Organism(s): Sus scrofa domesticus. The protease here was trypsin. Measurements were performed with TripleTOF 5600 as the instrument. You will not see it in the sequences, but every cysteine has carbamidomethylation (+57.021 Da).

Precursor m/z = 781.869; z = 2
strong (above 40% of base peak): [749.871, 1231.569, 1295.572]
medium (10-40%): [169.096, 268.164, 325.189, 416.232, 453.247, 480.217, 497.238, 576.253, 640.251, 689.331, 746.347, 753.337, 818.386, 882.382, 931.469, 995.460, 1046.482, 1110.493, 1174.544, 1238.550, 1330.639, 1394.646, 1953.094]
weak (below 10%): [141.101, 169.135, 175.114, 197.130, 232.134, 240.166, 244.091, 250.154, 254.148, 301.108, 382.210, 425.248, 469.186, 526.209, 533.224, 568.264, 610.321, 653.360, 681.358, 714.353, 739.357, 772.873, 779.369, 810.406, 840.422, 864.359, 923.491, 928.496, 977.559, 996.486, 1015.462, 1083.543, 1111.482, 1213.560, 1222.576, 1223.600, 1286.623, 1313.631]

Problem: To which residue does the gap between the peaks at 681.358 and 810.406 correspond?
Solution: Observed 129.048, residue mass 129.043, matched to glutamate (E).

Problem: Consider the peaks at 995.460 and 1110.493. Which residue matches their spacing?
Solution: For a gap of 115.033, the match is aspartate (D), with residue mass 115.027.

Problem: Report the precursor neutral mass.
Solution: The calculation (m/z − 1.00728) × 2 returns 1561.723 Da.

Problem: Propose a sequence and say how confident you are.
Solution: APVGQDLEICGTM[Oxidation]R
Match probability: 0.99
Alternative assignments: none close

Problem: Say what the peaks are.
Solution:
* 141.101 = a2
* 169.096 = b2
* 169.135 = internal-PV-CO
* 197.130 = internal-PV
* 240.166 = a3
* 244.091 = internal-QD
* 250.154 = b3-H2O
* 254.148 = internal-PVG
* 268.164 = b3
* 325.189 = b4
* 382.210 = internal-PVGQ
* 425.248 = a5
* 453.247 = b5
* 480.217 = y4
* 497.238 = internal-PVGQD
* 568.264 = b6
* 576.253 = y5-CH4SO
* 610.321 = internal-PVGQDL
* 640.251 = y5
* 653.360 = a7
* 681.358 = b7
* 714.353 = y13-CH4SO^2
* 746.347 = y13^2
* 749.871 = precursor-CH4SO^2
* 753.337 = y6
* 772.873 = precursor-H2O^2
* 810.406 = b8
* 818.386 = y7-CH4SO
* 864.359 = y7-H2O
* 882.382 = y7
* 923.491 = b9
* 931.469 = y8-CH4SO
* 995.460 = y8
* 1110.493 = y9
* 1231.569 = y11-CH4SO
* 1238.550 = y10
* 1295.572 = y11
* 1330.639 = y12-CH4SO
* 1394.646 = y12

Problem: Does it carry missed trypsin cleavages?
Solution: No.

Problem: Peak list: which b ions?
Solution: b2, b3, b4, b5, b6, b7, b8 and b9.

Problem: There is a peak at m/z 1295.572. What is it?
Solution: The peak at m/z 1295.572 comes from y11, that is, the last 11 residues (GQDLEICGTMR), charge 1+.

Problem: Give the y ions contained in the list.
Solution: y4, y5, y6, y7, y8, y9, y10, y11, y12 and y13.